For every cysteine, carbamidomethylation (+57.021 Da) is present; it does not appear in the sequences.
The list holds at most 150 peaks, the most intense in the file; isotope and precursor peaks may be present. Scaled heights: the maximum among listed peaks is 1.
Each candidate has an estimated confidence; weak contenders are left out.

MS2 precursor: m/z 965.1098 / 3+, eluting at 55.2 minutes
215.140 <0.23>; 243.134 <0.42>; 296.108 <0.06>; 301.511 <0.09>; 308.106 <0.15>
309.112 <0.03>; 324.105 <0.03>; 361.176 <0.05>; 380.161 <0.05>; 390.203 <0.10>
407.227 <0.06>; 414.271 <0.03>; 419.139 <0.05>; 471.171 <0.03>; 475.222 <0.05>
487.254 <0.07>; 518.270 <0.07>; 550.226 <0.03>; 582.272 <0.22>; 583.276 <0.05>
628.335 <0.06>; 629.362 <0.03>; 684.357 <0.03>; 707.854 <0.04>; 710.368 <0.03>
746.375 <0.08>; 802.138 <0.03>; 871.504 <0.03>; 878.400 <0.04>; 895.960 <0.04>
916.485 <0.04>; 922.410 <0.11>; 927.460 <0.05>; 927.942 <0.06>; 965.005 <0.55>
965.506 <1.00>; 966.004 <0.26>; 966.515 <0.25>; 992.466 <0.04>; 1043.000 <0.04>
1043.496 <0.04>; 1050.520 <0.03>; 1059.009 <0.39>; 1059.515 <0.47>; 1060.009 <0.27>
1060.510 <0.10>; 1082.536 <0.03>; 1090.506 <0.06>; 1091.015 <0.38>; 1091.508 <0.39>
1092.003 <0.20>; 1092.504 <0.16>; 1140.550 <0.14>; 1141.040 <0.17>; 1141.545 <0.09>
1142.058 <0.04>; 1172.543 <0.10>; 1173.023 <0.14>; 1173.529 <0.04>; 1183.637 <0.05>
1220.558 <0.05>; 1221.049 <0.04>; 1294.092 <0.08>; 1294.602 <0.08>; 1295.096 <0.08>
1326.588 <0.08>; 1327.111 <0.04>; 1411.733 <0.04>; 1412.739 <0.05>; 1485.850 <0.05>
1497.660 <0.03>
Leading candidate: IEFCYPTEVTRPYM[Oxidation]PAPQDMFER
Certainty: probable
Calculated monoisotopic mass: 2892.2921 Da; Precursor mass error: +5.3 ppm; Bonds covered: 8 of 22; Protein's organism: Streptomyces peucetius
Fragment ions: 582.272 (y4); 922.410 (y7); 1090.506 (y9); 1497.660 (y12); 1091.015 (y18++); 1172.543 (y19++); 243.134 (b2); 390.203 (b3); 550.226 (b4); 1059.009 (y18-CH4SO++); 1140.550 (y19-CH4SO++); 215.140 (a2); 471.171 (int. FCY); 518.270 (int. TRPY); 583.276 (y4 iso1); 1059.515 (y18-CH4SO++ iso1); 1060.009 (y18-CH4SO++ iso2); 1060.510 (y18-CH4SO++ iso3); 1091.508 (y18++ iso1); 1092.003 (y18++ iso2); 1092.504 (y18++ iso3)

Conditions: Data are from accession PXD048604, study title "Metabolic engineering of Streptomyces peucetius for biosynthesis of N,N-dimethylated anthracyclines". The sample was prepared from Streptomyces peucetius subsp. caesius. The proteins had been digested by trypsin. MS instrument: Q Exactive HF | fragmentation: HCD.